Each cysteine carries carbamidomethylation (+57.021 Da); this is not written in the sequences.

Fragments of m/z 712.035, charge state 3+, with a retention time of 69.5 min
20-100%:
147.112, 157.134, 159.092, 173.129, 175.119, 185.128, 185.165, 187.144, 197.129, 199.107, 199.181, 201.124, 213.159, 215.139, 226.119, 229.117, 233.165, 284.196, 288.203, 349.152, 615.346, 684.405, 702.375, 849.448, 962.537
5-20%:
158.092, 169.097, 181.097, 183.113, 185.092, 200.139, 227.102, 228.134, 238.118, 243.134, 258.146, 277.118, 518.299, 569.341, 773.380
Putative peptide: YGQYLYDGLVLFSPTIER
Reliability: very likely, 90%
Next best: none found
Mods: none
Molecular formula: C101H148N22O29
Calculated monoisotopic mass: 2133.0783 Da
Backbone bonds with an ion: 7 of 17
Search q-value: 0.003
Measured neutral mass: 2133.083 Da
Order not shown by the fragments: Y1-Q3, Y4-V10, T15-E17
Annotation: 158.092 [y1-NH3], 175.119 [y1], 349.152 [b3], 518.299 [y4], 615.346 [y5], 702.375 [y6], 849.448 [y7], 962.537 [y8]

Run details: Proteins were cut into peptides with trypsin. Dissociation method: HCD.